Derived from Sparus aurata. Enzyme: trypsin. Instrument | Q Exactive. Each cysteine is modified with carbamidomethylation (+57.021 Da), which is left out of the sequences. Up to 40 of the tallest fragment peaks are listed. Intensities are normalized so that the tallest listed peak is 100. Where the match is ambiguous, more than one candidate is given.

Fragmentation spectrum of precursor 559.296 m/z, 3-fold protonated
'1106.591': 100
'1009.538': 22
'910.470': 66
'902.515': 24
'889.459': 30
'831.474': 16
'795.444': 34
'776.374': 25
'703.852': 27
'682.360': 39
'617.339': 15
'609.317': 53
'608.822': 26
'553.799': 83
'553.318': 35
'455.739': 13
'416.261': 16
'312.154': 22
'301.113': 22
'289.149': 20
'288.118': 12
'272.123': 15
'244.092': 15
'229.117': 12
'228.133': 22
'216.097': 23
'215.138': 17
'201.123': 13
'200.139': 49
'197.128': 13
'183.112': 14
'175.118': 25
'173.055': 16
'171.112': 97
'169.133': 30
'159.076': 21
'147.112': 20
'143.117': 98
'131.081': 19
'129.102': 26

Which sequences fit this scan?
VAVGDQPVDIEHQIR - 0.99

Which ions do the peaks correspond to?
a2: 143.117
internal-PV-28: 169.133
b2: 171.112
internal-GD: 173.055
y1: 175.118
internal-PV: 197.128
internal-DI-28: 201.123
internal-DQ-28: 216.097
internal-AVG: 228.133
internal-DI: 229.117
internal-DQ: 244.092
internal-VGD: 272.123
internal-GDQ: 301.113
internal-PVD: 312.154
y3: 416.261
y7^2: 455.739
y4: 553.318
y9^2: 553.799
y10-18^2: 608.822
y10-17^2: 609.317
y5: 682.360
y12^2: 703.852
y6: 795.444
y7: 910.470
y8: 1009.538
y9: 1106.591

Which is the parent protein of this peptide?
Dynamin-2 (DNM2, A0A671YUL6), residues 143 to 157.

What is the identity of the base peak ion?
The ion y9 gives the peak at m/z 1106.591; it corresponds to the last 9 residues (PVDIEHQIR), charge 1+.

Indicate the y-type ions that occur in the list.
y1, y3, y4, y5, y6, y7, y8, y9 and y12.

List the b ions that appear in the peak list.
b2.